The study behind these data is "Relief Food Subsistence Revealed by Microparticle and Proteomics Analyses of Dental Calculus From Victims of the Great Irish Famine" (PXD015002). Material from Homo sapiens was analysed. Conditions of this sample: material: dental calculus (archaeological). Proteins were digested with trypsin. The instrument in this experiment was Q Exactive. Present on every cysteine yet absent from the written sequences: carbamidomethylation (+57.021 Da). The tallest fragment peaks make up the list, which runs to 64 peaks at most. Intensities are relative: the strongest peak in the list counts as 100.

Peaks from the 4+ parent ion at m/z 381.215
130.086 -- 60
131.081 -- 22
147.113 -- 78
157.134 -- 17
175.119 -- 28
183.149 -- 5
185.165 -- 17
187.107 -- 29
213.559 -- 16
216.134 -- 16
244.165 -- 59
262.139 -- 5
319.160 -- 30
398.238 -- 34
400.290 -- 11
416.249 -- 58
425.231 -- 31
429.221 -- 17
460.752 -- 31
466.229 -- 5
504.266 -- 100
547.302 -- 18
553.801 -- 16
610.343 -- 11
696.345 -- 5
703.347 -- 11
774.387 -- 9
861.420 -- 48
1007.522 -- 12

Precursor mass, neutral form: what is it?
Taking the proton mass 1.00728 off the m/z and then multiplying by 4 gives 1520.831 Da.

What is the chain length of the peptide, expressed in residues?
14 residues.

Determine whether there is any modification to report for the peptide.
No reportable modification.

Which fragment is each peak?
147.113 = y1; 262.139 = y2; 319.160 = y3; 466.229 = y4; 425.231 = y7^2; 460.752 = y8^2; 1007.522 = y9; 504.266 = y9^2; 553.801 = y10^2; 610.343 = y11^2; 416.249 = b4; 130.086 = y1-17; 398.238 = b4-18; 187.107 = internal-VS; 216.134 = internal-SK; 429.221 = internal-SANR

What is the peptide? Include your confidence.
1) SSKLVSANRLFGDK [0.99]

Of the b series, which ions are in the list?
b4.

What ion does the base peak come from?
Ion: y9^2. m/z: 504.266. Corresponds to the last 9 residues (SANRLFGDK), charge 2+.

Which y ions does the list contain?
y1, y2, y3, y4, y7, y8, y9, y10 and y11.

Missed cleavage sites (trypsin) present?
Missed after K3 and R9; count 2.